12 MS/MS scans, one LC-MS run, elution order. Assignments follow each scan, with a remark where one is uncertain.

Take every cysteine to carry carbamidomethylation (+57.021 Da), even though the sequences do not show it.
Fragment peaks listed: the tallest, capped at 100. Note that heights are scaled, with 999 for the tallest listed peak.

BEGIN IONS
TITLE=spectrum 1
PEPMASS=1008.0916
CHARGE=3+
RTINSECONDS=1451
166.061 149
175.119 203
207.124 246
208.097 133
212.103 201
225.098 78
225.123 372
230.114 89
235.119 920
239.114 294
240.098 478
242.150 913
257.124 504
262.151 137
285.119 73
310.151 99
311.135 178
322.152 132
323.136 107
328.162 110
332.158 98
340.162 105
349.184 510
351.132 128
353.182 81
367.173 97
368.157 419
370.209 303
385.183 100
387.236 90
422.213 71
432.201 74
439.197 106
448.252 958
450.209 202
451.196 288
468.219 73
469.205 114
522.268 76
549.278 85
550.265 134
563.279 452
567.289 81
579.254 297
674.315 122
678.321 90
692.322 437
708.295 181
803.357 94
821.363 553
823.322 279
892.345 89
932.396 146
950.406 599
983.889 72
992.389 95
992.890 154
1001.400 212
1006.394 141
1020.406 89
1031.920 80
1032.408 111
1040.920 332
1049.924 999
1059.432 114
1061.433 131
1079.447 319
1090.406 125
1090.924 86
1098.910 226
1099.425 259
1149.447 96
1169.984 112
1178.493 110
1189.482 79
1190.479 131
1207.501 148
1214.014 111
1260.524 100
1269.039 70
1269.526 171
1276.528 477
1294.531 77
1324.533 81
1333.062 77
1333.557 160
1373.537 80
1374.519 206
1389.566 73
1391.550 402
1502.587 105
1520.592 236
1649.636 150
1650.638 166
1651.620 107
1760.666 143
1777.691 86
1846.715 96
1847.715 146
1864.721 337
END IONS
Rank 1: IQQQAGTVPHSQEEDS(+79.97)QEEEEDVSSR
Estimated probability: 0.99
Intensity explained: 65%; Organism: Mus musculus
Fragment assignments:
| m/z | ion |
|---|---|
| 1049.924 | y18-H3PO4++ |
| 448.252 | y4 |
| 235.119 | PH internal |
| 242.150 | b2 |
| 950.406 | y8 |
| 821.363 | y7 |
| 349.184 | y3 |
| 257.124 | QQ internal |
| 1276.528 | y11-H3PO4 |
| 563.279 | y5 |
| 692.322 | y6 |
| 1391.550 | y12-H3PO4 |
| 225.123 | b2-NH3 |
| 1864.721 | y16-H3PO4 |
| 1079.447 | y9 |
| 370.209 | b3 |
| 579.254 | PHSQE internal |
| 207.124 | PH-CO internal |
| 1520.592 | y13-H3PO4 |
| 1098.910 | y18++ |
| 1001.400 | y17-H3PO4++ |
| 175.119 | y1 |
| 450.209 | PHSQ internal |
| 212.103 | AGT-H2O internal |
| 708.295 | PHSQEE internal |
| 1650.638 | y14-H3PO4 isotope |
| 1649.636 | y14-H3PO4 |
| 1207.501 | y10 |
| 932.396 | y8-H2O |
| 262.151 | y2 |
| 322.152 | PHS internal |
| 1061.433 | y9-H2O |
| 1190.479 | y10-NH3 |
| 1090.406 | y18-NH3++ |
| 674.315 | y6-H2O |
| 1214.014 | y22-H3PO4++ |
| 328.162 | QQA internal |
| 1178.493 | y21-H3PO4++ |
| 385.183 | QQQ internal |
| 332.158 | y3-NH3 |
| 803.357 | y7-H2O |
| 230.114 | AGT internal |
| 1777.691 | y15-H3PO4 |
| 353.182 | b3-NH3 |
| 225.098 | HS internal |
| 522.268 | b10-NH3++ |

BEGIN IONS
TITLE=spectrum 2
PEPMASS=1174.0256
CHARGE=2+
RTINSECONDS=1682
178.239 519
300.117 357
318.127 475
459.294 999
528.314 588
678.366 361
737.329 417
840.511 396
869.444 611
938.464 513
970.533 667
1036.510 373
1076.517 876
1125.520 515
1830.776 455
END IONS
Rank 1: TESVTSGPLSPEGS(+79.97)PSKS(+79.97)PSKK
Estimated probability: 0.40
Other contenders: TESVTSGPLS(+79.97)PEGSPSKS(+79.97)PSKK - 0.10
Fragment assignments (best match):
| m/z | ion |
|---|---|
| 459.294 | y4 |
| 528.314 | y5-H3PO4 |
| 938.464 | y8 |
| 318.127 | b3 |
| 300.117 | b3-H2O |

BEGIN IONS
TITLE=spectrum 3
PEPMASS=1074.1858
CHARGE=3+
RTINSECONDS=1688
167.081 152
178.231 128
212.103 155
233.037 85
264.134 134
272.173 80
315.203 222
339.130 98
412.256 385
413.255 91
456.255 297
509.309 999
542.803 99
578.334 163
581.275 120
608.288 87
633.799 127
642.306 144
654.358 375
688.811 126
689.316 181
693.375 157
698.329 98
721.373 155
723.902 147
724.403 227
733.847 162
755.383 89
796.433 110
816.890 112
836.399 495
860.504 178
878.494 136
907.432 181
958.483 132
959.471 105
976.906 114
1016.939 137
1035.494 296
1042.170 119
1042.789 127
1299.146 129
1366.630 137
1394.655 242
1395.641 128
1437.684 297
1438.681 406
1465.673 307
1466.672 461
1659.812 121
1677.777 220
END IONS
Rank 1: REHANIDAQSGSQAPNPSTTISPGKS(+79.97)PPPAK
Estimated probability: 0.80
Other contenders: REHANIDAQSGSQAPNPSTTIS(+79.97)PGKSPPPAK - 0.05
Organism: Mus musculus
Fragment assignments (best match):
| m/z | ion |
|---|---|
| 509.309 | y5 |
| 836.399 | b7 |
| 1466.672 | b14 isotope |
| 1438.681 | a14 isotope |
| 412.256 | y4 |
| 1465.673 | b14 |
| 1437.684 | a14 |
| 1035.494 | b9 |
| 1394.655 | b13 |
| 724.403 | y15-H3PO4++ isotope |
| 315.203 | y3 |
| 689.316 | b13-NH3++ |
| 907.432 | b8 |
| 860.504 | y9-H3PO4 |
| 578.334 | y6-H3PO4 |
| 693.375 | a6 |
| 721.373 | b6 |
| 212.103 | PN internal |
| 723.902 | y15-H3PO4++ |
| 958.483 | y9 |
| 633.799 | b12++ |
| 688.811 | b13-H2O++ |
| 581.275 | b11-H2O++ |
| 608.288 | b5 |

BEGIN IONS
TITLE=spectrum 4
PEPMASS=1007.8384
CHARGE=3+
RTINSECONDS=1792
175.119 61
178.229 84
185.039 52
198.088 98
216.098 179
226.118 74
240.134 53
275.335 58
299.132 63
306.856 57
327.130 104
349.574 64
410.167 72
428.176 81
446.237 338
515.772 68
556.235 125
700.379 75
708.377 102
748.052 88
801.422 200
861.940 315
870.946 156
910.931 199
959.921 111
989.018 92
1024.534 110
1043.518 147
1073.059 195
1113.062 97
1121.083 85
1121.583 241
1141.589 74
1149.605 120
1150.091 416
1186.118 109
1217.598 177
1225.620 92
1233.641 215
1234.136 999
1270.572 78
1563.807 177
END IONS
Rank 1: (-17.03)-QTSQQPAGPPAQQRPPPQGGPPQPGPGPQR
Estimated probability: 0.90
Intensity explained: 18%; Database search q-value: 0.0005; Organism: Mus musculus
Fragment assignments:
| m/z | ion |
|---|---|
| 1233.641 | y25++ |
| 1563.807 | y16 |
| 556.235 | b5 |
| 1149.605 | y23++ |
| 708.377 | y7 |
| 1121.083 | y22++ |
| 428.176 | b4 |
| 410.167 | b4-H2O |
| 515.772 | y10++ |
| 175.119 | y1 |

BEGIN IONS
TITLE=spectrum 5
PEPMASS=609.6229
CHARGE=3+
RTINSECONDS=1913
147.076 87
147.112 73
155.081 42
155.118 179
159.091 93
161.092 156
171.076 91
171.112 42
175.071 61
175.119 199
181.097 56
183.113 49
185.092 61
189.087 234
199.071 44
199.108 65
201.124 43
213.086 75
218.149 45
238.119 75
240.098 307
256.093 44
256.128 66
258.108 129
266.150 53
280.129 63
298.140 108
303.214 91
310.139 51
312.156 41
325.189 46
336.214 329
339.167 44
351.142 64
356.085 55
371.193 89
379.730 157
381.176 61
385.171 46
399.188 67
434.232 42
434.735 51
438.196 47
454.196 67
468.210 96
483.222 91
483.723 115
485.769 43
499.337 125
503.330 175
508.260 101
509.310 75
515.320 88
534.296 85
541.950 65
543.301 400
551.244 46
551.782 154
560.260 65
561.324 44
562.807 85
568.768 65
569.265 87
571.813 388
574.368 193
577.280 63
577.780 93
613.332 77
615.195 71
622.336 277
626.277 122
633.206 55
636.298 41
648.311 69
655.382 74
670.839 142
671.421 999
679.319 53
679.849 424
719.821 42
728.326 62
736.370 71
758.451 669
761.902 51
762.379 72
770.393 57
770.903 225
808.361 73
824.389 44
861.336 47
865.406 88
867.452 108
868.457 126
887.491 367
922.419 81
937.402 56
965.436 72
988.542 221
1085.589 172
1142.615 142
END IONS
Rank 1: STS(+79.97)IDTGPTESPASLKR
Estimated probability: 0.95
Intensity explained: 60%; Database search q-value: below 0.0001; Organism: Mus musculus
Fragment assignments:
| m/z | ion |
|---|---|
| 671.421 | y6 |
| 758.451 | y7 |
| 679.849 | y13++ |
| 543.301 | y10++ |
| 571.813 | y11++ |
| 887.491 | y8 |
| 336.214 | y6++ |
| 622.336 | y12++ |
| 189.087 | b2 |
| 770.903 | y15-H3PO4++ |
| 988.542 | y9 |
| 175.119 | y1 |
| 574.368 | y5 |
| 503.330 | y4 |
| 1085.589 | y10 |
| 379.730 | y7++ |
| 161.092 | a2 |
| 1142.615 | y11 |
| 670.839 | y13-H2O++ |
| 258.108 | b3-H3PO4 |
| 303.214 | y2 |
| 171.076 | b2-H2O |
| 371.193 | b4-H3PO4 |
| 562.807 | y11-H2O++ |
| 534.296 | y10-H2O++ |
| 613.332 | y12-H2O++ |
| 238.119 | TGP-H2O internal |
| 256.128 | TGP internal |
| 199.108 | PT internal |
| 185.092 | SP internal |
| 181.097 | PT-H2O internal |
| 356.085 | b3 |
| 183.113 | SL-H2O internal |
| 385.171 | GPTE internal |
| 201.124 | SL internal |
| 485.769 | y9-H2O++ |
| 171.112 | PT-CO internal |
| 155.081 | GP internal |

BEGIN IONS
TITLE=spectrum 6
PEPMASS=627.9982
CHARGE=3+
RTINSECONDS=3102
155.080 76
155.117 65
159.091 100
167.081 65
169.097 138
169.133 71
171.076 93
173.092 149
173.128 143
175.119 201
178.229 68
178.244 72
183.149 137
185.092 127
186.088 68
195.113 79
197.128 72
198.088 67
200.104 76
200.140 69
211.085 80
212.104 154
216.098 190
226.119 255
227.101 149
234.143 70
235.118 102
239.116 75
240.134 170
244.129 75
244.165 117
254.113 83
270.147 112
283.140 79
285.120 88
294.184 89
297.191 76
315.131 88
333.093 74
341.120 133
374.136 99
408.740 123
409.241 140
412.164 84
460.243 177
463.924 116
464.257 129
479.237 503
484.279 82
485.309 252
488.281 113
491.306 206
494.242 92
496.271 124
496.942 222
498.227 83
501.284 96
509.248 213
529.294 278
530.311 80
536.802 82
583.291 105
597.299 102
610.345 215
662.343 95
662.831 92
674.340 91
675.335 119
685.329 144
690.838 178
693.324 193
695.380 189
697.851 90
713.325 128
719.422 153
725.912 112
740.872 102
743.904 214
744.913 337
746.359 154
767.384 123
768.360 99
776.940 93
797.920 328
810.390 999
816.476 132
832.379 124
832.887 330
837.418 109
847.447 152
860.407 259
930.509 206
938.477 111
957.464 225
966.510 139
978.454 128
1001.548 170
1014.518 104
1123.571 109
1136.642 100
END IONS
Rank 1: STVSIEEAVAKKEESFK
Estimated probability: 0.90
Intensity explained: 10%; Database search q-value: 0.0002; Organism: Mus musculus
Fragment assignments:
| m/z | ion |
|---|---|
| 797.920 | y14++ |
| 746.359 | b7 |
| 847.447 | y15++ |
| 966.510 | y8 |
| 767.384 | y6 |
| 488.281 | b5 |
| 270.147 | b3-H2O |
| 1136.642 | y10 |
| 171.076 | b2-H2O |
| 697.851 | y12++ |
| 294.184 | y2 |

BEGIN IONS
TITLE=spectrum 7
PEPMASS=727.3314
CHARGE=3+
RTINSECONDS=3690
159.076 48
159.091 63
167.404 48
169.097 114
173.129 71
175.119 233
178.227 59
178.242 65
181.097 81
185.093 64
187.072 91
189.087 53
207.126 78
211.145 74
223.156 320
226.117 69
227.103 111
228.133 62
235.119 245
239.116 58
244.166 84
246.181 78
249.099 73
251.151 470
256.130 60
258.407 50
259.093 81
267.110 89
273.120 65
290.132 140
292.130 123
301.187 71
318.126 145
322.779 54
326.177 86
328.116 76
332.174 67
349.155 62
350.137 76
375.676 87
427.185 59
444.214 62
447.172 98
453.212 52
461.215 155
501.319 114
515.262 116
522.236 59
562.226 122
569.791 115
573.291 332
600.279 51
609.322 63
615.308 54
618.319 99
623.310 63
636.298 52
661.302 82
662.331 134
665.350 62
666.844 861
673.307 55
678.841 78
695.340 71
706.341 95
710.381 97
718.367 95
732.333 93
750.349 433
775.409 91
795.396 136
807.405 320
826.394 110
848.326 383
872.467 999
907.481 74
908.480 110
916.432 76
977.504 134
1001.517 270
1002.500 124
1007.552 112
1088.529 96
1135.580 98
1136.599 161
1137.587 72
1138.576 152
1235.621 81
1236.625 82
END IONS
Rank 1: HLSDS(+79.97)LDPPHEPLFAGPDR
Estimated probability: 0.90
Other contenders: HLS(+79.97)DSLDPPHEPLFAGPDR - 0.10
Intensity explained: 54%; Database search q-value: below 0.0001; Organism: Mus musculus
Fragment assignments (best match):
| m/z | ion |
|---|---|
| 872.467 | y8 |
| 666.844 | y12++ |
| 251.151 | b2 |
| 750.349 | b7-H3PO4 |
| 848.326 | b7 |
| 223.156 | a2 |
| 1001.517 | y9 |
| 235.119 | PH internal |
| 175.119 | y1 |
| 461.215 | PPHE internal |
| 1138.576 | y10 |
| 662.331 | y6 |
| 515.262 | y5 |
| 569.791 | y10++ |
| 227.103 | EP internal |
| 618.319 | y11++ |
| 775.409 | y7 |
| 267.110 | HE internal |
| 375.676 | b7-H3PO4++ |
| 1236.625 | y11 isotope |
| 1235.621 | y11 |
| 207.126 | PH-CO internal |
| 916.432 | y17-H3PO4++ |
| 211.145 | PL internal |
| 249.099 | HE-H2O internal |
| 332.174 | PPH internal |
| 273.120 | y2-NH3 |
| 609.322 | y11-H2O++ |
| 522.236 | b5-H3PO4 |
| 239.116 | HE-CO internal |
| 453.212 | b4 |

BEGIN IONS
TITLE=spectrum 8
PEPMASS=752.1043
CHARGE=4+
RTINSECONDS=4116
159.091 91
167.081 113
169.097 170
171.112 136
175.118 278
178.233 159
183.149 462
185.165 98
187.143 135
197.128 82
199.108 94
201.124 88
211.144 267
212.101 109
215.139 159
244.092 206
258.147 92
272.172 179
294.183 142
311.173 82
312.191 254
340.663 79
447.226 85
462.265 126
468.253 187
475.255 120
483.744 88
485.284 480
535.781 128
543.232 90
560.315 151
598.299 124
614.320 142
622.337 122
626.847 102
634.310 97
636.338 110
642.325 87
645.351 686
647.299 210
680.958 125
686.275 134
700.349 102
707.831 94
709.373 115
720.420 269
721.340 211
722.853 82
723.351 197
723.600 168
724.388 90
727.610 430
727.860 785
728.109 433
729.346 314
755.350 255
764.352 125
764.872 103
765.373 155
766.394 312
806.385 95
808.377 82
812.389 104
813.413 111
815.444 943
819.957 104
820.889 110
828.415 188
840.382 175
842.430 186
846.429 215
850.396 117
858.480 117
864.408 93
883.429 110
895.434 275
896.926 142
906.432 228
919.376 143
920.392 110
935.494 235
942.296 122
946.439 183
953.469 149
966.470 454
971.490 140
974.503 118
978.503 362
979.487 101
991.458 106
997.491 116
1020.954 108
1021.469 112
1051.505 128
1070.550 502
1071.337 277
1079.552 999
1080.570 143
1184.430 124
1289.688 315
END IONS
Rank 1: FRT(+79.97)PSELHNDNFSLSTIAEGSHPNVR
Estimated probability: 0.65
Other contenders: FRTPS(+79.97)ELHNDNFSLSTIAEGSHPNVR - 0.35
Organism: Mus musculus
Fragment assignments (best match):
| m/z | ion |
|---|---|
| 1079.552 | y10 |
| 727.860 | p-H3PO4++++ isotope |
| 485.284 | y4 |
| 966.470 | y9 |
| 728.109 | p-H3PO4++++ 2nd isotope |
| 727.610 | p-H3PO4++++ |
| 766.394 | y7 |
| 175.118 | y1 |
| 895.434 | y8 |
| 647.299 | b11-H3PO4++ |
| 468.253 | y4-NH3 |
| 971.490 | b17-H3PO4++ |
| 764.352 | b13-H3PO4++ |
| 622.337 | y5 |
| 709.373 | y6 |
| 813.413 | b7-H3PO4 |
| 820.889 | b14-H3PO4++ |
| 700.349 | b6-H3PO4 |
| 979.487 | y18++ |
| 864.408 | b15-H3PO4++ |
| 483.744 | y9++ |

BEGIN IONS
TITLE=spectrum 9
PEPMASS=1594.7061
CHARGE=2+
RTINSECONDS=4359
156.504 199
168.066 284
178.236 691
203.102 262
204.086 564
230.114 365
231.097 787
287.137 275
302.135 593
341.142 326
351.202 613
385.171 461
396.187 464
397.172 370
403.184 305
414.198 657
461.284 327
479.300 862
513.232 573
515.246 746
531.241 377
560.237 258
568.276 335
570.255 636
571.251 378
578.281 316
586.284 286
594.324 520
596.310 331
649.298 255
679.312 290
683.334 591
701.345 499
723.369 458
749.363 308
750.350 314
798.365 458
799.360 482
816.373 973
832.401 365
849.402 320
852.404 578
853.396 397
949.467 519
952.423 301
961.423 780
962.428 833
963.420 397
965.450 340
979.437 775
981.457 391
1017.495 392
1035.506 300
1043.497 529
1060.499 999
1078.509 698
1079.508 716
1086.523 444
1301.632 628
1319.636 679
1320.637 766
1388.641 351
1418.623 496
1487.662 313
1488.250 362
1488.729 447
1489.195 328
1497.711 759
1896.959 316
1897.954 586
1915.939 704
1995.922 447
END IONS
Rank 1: TEATQGLDYVPSAGTIS(+79.97)PTS(+79.97)SLEEDKGFK
Estimated probability: 0.30
Other contenders: TEATQGLDYVPSAGTIS(+79.97)PT(+79.97)SSLEEDKGFK - 0.20; TEATQGLDYVPSAGTIS(+79.97)PTSS(+79.97)LEEDKGFK - 0.15; TEATQGLDYVPS(+79.97)AGTISPTS(+79.97)SLEEDKGFK - 0.05
Fragment assignments (best match):
| m/z | ion |
|---|---|
| 1060.499 | b10-H2O |
| 816.373 | b8 |
| 479.300 | y4 |
| 962.428 | b9-H2O isotope |
| 231.097 | b2 |
| 961.423 | b9-H2O |
| 979.437 | b9 |
| 1320.637 | y12-H3PO4 isotope |
| 1079.508 | b10 isotope |
| 1078.509 | b10 |
| 1319.636 | y12-H3PO4 |
| 414.198 | QGLD internal |
| 570.255 | b6-H2O |
| 351.202 | y3 |
| 302.135 | b3 |
| 683.334 | b7-H2O |
| 852.404 | y7 |
| 513.232 | b5-H2O |
| 594.324 | y5 |
| 701.345 | b7 |
| 385.171 | b4-H2O |
| 723.369 | y6 |
| 798.365 | b8-H2O |
| 531.241 | b5 |
| 230.114 | TQ internal |
| 461.284 | y4-H2O |
| 403.184 | b4 |
| 1035.506 | y9-NH3 |
| 287.137 | TQG internal |
| 203.102 | a2 |

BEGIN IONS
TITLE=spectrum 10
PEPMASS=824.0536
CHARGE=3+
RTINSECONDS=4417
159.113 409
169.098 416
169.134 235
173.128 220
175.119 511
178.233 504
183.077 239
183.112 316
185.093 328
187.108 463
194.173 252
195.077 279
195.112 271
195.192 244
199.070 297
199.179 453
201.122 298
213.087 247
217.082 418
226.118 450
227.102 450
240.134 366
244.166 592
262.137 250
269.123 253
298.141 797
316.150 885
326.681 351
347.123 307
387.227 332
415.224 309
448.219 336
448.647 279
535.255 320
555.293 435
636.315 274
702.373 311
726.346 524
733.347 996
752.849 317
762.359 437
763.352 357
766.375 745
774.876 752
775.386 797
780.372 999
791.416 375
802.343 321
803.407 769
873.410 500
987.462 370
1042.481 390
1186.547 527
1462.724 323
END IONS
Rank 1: VSEVIGTVSNTVAQNAS(+79.97)PTSWDK
Estimated probability: 0.90
Intensity explained: 28%; Organism: Mus musculus
Fragment assignments:
| m/z | ion |
|---|---|
| 733.347 | y6 |
| 316.150 | b3 |
| 298.141 | b3-H2O |
| 1186.547 | y11-H3PO4 |
| 873.410 | y8-H3PO4 |
| 187.108 | b2 |
| 169.098 | b2-H2O |
| 159.113 | a2 |
| 987.462 | y9-H3PO4 |
| 448.219 | y3 |
| 535.255 | y4 |
| 415.224 | b4 |
| 262.137 | y2 |

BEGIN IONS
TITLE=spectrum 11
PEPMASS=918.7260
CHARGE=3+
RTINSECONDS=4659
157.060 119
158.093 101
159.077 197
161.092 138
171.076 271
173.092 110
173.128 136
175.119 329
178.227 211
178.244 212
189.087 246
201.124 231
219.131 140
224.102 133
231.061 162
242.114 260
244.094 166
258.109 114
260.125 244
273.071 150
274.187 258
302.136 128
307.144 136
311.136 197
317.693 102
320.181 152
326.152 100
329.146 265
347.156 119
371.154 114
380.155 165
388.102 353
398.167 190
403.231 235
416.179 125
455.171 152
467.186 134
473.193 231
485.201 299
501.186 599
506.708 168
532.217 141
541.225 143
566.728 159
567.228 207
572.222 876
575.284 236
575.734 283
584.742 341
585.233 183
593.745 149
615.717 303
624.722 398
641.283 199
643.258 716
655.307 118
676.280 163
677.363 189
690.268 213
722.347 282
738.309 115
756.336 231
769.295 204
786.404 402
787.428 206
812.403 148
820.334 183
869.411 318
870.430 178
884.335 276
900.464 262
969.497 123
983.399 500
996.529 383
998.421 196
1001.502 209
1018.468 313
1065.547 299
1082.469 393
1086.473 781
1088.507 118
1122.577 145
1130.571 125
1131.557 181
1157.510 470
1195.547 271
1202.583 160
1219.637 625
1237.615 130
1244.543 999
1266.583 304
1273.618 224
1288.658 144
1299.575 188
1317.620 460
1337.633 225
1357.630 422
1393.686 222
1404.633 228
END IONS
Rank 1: ES(+79.97)DRSHSGSSSSLLSAGCFFGDEVR
Estimated probability: 0.30
Other contenders: ESDRS(+79.97)HSGSSSSLLSAGCFFGDEVR - 0.30; ESDRSHS(+79.97)GSSSSLLSAGCFFGDEVR - 0.15; ESDRSHSGS(+79.97)SSSLLSAGCFFGDEVR - 0.10
Organism: Mus musculus
Fragment assignments (best match):
| m/z | ion |
|---|---|
| 1244.543 | y11 |
| 1086.473 | y9 |
| 1157.510 | y10 |
| 1357.630 | y12 |
| 175.119 | y1 |
| 869.411 | y7 |
| 722.347 | y6 |
| 274.187 | y2 |
| 575.284 | y5 |
| 403.231 | y3 |
| 690.268 | b13-H2O++ |
| 1299.575 | b13-H3PO4 |
| 506.708 | b10-H3PO4++ |
| 593.745 | b12-H3PO4++ |
| 158.093 | y1-NH3 |

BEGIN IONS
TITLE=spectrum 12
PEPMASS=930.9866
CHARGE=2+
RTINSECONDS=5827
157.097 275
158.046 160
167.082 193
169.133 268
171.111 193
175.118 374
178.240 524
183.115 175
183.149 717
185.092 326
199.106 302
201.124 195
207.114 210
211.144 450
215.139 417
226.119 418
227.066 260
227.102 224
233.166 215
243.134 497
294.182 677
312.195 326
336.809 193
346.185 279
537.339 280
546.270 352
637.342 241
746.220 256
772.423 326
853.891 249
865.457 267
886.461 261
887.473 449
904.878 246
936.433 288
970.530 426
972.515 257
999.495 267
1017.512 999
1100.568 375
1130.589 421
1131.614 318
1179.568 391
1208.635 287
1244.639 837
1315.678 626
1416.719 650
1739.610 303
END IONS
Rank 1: FSPLTANLMNLLAENGR
Estimated probability: 0.99
Intensity explained: 32%; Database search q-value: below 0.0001; Organism: Mus musculus
Fragment assignments:
| m/z | ion |
|---|---|
| 1017.512 | y9 |
| 1244.639 | y11 |
| 1416.719 | y13 |
| 1315.678 | y12 |
| 1130.589 | y10 |
| 175.118 | y1 |
| 546.270 | y5 |
| 772.423 | y7 |
| 346.185 | y3 |
| 999.495 | y9-H2O |
| 886.461 | y8 |
| 207.114 | a2 |

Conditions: Species sampled: Mus musculus. Sample conditions: strain: C57; material: sensorimotor cortex homogenate; treatment: alpha-synuclein preformed fibrils; time: 3 months post-injection; extract: phosphopeptide enrichment (PolyMAC). Digestion: trypsin. Instrument: Orbitrap Fusion Lumos (fragmentation by HCD).